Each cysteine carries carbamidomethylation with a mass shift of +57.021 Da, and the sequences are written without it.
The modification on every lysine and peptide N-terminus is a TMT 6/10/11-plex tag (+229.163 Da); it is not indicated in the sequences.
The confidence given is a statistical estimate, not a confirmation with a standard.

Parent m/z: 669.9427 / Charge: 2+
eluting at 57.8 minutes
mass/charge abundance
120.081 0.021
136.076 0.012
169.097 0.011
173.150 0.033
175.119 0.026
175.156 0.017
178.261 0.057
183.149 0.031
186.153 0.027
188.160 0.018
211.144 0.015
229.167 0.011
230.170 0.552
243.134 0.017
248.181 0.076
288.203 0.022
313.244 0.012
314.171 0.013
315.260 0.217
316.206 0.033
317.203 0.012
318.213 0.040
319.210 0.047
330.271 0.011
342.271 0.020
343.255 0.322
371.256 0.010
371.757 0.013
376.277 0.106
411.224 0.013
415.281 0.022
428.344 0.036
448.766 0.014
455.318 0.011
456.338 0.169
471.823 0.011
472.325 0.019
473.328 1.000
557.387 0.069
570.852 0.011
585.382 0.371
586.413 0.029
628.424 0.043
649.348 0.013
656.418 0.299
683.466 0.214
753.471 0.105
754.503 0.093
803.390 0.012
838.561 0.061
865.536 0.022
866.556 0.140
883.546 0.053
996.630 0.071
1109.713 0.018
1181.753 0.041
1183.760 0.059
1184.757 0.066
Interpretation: IIEAPIPK, 99%
Modified residues: only the fixed ones
Matched intensity: 84%
Backbone bonds with an ion: 7 of 7
Order taken from the database: none
Peak identities: 376.277 (y1), 473.328 (y2), 586.413 (y3), 683.466 (y4), 754.503 (y5), 883.546 (y6), 996.630 (y7), 343.255 (b1), 456.338 (b2), 585.382 (b3), 656.418 (b4), 753.471 (b5), 866.556 (b6), 455.318 (y2-H2O), 865.536 (y6-H2O), 315.260 (a1), 428.344 (a2), 557.387 (a3), 628.424 (a4), 838.561 (a6), 169.097 (int. AP), 183.149 (int. PI-CO), 211.144 (int. PI), 243.134 (int. IE), 314.171 (int. IEA), 411.224 (int. IEAP), 230.170 (tag ion)

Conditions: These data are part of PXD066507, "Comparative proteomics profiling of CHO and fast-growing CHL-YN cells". The sample analysed here came from Cricetulus griseus. Experimental condition: tmt channels: CHO-K1-IgG cells, CHL-YN-IgG cells, lung tissue (triplicates); fraction: 12. Digestion was done with trypsin. Tandem mass spectra were obtained on Orbitrap Fusion Lumos by means of HCD fragmentation.